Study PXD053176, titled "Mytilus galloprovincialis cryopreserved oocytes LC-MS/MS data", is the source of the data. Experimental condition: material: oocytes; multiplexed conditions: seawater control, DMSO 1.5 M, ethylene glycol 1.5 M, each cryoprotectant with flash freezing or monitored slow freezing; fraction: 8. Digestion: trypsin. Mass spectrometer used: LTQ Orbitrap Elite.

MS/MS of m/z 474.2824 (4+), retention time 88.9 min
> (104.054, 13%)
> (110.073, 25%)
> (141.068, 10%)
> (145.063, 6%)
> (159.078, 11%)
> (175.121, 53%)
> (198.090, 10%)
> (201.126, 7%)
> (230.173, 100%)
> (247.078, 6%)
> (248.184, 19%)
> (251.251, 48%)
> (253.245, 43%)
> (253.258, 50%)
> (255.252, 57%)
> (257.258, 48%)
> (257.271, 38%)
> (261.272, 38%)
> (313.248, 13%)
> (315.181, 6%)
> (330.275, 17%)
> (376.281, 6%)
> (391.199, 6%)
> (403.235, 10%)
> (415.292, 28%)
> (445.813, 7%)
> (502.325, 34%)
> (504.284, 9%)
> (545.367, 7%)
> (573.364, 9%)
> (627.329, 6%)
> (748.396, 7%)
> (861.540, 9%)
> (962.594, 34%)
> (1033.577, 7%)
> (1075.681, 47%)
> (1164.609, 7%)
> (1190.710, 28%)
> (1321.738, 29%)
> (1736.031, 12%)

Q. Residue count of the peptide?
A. Number of residues: 13.

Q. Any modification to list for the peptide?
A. Yes, report a TMT 6/10/11-plex tag on K4 and a TMT 6/10/11-plex tag on K9.

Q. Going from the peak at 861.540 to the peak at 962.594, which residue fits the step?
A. gap=101.054; residue=threonine (T); residue mass=101.048

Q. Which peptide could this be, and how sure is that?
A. ASGK[+229.1629]MDLTK[+229.1629]ITDR
Estimated confidence: very strong, 99%

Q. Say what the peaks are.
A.
  230.173 whole tag
  175.121 y1
  1075.681 y7
  502.325 internal SGK[+229.1629]
  962.594 y6
  1190.710 y8
  104.054 imm. M
  1736.031 y11
  159.078 b2
  198.090 b3-H2O
  141.068 b2-H2O
  861.540 y5
  573.364 b4
  504.284 y4
  1033.577 b8
  545.367 a4
  391.199 y3

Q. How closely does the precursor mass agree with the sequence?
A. The theoretical value, m/z 474.2763, yields a relative error of +12.9 ppm.

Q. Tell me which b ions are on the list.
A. b2, b4 and b8.